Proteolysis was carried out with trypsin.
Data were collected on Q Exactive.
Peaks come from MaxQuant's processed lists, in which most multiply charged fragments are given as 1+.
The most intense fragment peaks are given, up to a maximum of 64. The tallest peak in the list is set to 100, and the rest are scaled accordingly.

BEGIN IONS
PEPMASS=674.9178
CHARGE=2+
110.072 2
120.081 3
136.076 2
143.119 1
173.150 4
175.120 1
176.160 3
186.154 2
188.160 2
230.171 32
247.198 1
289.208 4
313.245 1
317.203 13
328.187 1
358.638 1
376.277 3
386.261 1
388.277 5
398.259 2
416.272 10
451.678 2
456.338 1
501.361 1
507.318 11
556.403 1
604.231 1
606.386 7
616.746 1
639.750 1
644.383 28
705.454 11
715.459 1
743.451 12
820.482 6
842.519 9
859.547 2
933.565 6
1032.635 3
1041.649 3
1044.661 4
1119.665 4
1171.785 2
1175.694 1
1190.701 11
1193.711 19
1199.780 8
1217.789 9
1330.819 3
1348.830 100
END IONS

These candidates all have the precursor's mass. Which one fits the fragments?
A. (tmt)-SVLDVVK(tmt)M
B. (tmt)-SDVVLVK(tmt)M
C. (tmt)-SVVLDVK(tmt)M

Candidate A. The b and y ion matches total 12 for A, 7 for B and 9 for C.

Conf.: 99%
Assignments: prec at 1348.830; cleaved tag at 230.171; b4 at 644.383; b1 at 317.203; b5 at 743.451; y2 at 507.318; y4 at 705.454; b2 at 416.272; b6 at 842.519; b7 at 1199.780; y3 at 606.386; y6 at 933.565; y5 at 820.482; a2 at 388.277; a1 at 289.208; y7 at 1032.635; a7 at 1171.785; b2-H2O at 398.259; internal VLD at 328.187; a5 at 715.459; a3 at 501.361; internal VVK(tmt) at 556.403